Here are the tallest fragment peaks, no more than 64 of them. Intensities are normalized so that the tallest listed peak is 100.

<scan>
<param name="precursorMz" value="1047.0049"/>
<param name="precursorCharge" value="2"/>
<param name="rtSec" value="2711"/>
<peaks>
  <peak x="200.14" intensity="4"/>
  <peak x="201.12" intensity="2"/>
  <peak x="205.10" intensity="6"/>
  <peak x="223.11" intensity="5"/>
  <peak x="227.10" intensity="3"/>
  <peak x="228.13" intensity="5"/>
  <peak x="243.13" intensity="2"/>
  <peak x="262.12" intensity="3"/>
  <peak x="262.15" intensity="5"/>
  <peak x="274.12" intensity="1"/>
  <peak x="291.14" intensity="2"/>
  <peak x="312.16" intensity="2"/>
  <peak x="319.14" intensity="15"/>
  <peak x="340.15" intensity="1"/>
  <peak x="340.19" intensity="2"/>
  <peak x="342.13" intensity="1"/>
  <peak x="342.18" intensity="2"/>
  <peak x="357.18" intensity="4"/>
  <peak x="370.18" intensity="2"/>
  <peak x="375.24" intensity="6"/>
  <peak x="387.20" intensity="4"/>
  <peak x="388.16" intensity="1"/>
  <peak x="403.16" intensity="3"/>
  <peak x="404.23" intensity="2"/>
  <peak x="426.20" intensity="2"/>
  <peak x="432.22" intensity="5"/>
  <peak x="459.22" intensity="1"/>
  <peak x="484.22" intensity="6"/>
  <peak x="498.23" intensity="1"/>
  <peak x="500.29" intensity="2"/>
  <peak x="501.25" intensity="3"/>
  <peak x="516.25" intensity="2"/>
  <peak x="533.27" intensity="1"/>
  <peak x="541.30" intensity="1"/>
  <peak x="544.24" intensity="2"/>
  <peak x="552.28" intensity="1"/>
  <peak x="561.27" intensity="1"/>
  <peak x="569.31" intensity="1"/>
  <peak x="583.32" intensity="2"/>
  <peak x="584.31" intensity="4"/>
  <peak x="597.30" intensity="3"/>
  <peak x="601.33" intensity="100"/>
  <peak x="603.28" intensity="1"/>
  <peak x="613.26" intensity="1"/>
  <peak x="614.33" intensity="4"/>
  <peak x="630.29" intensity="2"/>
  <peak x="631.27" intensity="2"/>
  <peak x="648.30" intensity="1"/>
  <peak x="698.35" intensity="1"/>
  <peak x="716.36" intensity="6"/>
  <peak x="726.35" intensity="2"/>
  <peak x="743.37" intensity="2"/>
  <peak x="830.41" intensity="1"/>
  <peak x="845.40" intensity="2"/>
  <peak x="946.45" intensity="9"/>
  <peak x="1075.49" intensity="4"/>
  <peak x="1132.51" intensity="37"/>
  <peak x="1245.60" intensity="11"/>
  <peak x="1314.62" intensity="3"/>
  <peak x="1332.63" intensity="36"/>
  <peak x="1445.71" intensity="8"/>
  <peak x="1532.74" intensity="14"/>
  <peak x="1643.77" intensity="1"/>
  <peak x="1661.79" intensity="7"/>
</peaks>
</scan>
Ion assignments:
601.33 y5
1132.51 y10
1332.63 y12
319.14 b3
1532.74 y14
1245.60 y11
946.45 y8
1445.71 y13
1661.79 y15
716.36 y6
205.10 b2
375.24 y3
228.13 NL internal
262.15 y2
432.22 b4
1075.49 y9
200.14 NL-CO internal
584.31 y5-NH3
357.18 NLE internal
262.12 FN internal
1314.62 y12-H2O
227.10 PE internal
404.23 a4
544.24 b5-NH3
340.19 PEI internal
743.37 b7-H2O
845.40 y7
583.32 y5-H2O
630.29 b6-H2O
201.12 SI internal
243.13 LE internal
631.27 b6-NH3
291.14 a3
648.30 b6
342.13 EDP internal
561.27 b5
533.27 a5
1643.77 y15-H2O
830.41 b8-H2O
Proposed peptide: GFNLESISIGETEDPEISR (confidence 99%)
Mods: none | Elemental formula: C89H141N23O35 | Matched intensity: 85% | Bonds covered: 15 of 18 | Protein: Acetolactate synthase small subunit (ilvN, Q8KER6) | Organism: Chlorobaculum tepidum | Measured neutral mass: 2091.995 Da

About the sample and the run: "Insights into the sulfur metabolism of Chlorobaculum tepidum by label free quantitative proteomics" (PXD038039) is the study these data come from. Material from Chlorobaculum tepidum TLS was analysed. Experimental condition: material: extracellular sulfur globules; time: 40 hours post incubation. Proteins were subjected to digestion with trypsin. Fragmentation type: HCD.